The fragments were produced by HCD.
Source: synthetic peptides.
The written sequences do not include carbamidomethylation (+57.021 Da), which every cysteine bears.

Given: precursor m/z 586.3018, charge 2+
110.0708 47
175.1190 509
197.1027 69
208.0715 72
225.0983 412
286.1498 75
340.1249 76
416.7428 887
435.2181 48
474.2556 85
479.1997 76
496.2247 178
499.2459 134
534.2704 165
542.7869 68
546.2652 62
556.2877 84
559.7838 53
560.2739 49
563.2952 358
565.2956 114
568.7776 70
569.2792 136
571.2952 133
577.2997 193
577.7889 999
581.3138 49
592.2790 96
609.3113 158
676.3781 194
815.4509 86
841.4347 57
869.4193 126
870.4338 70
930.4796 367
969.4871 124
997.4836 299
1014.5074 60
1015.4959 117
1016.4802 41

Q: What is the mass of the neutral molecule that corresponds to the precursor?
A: The value is 1170.589 Da, the product of (m/z − 1.00728) and 2.

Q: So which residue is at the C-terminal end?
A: Arginine, R.

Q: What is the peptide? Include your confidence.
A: SHDRLPYQR (confidence 99%)

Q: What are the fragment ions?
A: 175.1190 is y1, 563.2952 is y4, 676.3781 is y5, 416.7428 is y6(2+), 474.2556 is y7(2+), 542.7869 is y8(2+), 225.0983 is b2, 340.1249 is b3, 496.2247 is b4, 609.3113 is b5, 869.4193 is b7, 435.2181 is b7(2+), 997.4836 is b8, 499.2459 is b8(2+), 286.1498 is y2-NH3, 546.2652 is y4-NH3, 815.4509 is y6-NH3, 930.4796 is y7-NH3, 534.2704 is y8-NH3(2+), 479.1997 is b4-NH3, 592.2790 is b5-NH3, 197.1027 is a2, 581.3138 is a5, 841.4347 is a7, 969.4871 is a8, 577.2997 is precursor-H2O(2+), 577.7889 is precursor-NH3(2+), 110.0708 is imm. H

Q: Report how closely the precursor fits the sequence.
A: m/z calculated: 586.3020. Resulting error: -0.3 ppm.

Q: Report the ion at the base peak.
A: Peak m/z 577.7889 -> precursor-NH3(2+): the whole peptide after loss of ammonia.

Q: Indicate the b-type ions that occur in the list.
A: b2, b3, b4, b5, b7 and b8.

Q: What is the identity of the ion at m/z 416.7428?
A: That peak, m/z 416.7428, is y6(2+): the last 6 residues (RLPYQR), charge 2+.